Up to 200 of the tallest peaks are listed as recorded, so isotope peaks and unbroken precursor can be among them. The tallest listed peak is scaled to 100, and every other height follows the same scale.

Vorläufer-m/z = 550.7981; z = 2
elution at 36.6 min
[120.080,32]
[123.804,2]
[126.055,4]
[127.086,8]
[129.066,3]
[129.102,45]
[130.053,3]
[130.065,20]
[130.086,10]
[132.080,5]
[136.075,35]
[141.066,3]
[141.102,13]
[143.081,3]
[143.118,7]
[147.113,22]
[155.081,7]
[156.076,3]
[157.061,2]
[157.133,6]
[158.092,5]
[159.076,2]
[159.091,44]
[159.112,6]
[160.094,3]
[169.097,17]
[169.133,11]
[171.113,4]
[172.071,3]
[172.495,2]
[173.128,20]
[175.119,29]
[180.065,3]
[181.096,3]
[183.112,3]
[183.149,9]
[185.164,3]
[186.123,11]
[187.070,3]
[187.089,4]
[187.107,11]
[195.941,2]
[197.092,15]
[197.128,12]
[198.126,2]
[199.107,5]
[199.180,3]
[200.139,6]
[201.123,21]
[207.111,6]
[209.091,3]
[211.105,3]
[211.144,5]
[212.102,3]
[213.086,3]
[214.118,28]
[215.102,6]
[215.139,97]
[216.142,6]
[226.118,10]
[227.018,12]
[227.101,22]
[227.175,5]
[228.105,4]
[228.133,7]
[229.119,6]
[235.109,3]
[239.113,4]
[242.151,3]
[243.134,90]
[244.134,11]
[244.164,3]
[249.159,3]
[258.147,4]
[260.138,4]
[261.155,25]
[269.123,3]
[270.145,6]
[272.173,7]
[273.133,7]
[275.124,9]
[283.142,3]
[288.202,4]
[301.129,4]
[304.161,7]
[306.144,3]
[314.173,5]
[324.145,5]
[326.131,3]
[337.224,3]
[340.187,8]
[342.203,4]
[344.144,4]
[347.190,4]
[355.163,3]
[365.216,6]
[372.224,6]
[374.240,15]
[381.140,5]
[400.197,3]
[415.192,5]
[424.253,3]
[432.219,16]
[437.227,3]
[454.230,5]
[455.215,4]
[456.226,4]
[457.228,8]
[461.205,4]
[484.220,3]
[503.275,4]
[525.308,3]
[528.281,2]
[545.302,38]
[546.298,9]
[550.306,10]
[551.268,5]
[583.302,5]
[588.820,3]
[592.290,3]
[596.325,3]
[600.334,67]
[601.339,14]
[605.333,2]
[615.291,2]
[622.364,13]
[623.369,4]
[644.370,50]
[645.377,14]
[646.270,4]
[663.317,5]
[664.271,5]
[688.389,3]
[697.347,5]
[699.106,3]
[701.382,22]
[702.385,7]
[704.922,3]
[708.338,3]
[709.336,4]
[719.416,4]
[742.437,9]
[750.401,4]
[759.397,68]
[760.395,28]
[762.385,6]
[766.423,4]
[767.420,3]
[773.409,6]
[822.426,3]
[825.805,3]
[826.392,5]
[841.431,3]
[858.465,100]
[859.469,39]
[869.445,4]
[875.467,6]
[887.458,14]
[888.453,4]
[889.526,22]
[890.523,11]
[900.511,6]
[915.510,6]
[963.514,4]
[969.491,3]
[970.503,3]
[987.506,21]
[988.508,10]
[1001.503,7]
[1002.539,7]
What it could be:
1) LEVDVIQER: very high
Mods: none | Chemical formula: C47H81N13O17 | Precursor mass error: -5.2 ppm | Explained intensity: 37% | Bonds covered: 8 of 8 | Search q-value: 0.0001 | Taxon: Homo sapiens | Order not shown by the fragments: none
Annotation: y1 +R 175.119, y2 +E 304.161, y3 +Q 432.219, y4 +I 545.302, y5 +V 644.370, y6 +D 759.397, y7 +V 858.465, y8 +E 987.506, b2 +LE 243.134, b3 +V 342.203, b4 +D 457.228, y1-NH3 158.092, y3-NH3 415.192, y4-NH3 528.281, y5-NH3^2 314.173, y7-NH3 841.431, y8-H2O 969.491, a2 215.139, internal EVD 344.144, a2 13C 216.142, b2 13C 244.134, y5 13C 645.377, y6 13C 760.395, y7 13C 859.469, y8 13C 988.508
Probably mixed in: VSGGLEVLAEK (2+, m/z 551.31): y1 147.113, b2 187.107, y3 347.190, y6 688.389, y9 915.510, y10 1002.539

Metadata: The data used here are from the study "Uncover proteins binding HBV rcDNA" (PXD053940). Species sampled: Homo sapiens. Conditions of this sample: strain: HepG2-NTCP-K7; material: cell extract; time: 5 min; extract: streptavidin bead pull-down, urea elution. For digestion, trypsin was used. Fragment spectra were generated by HCD and measured on Orbitrap Exploris 480.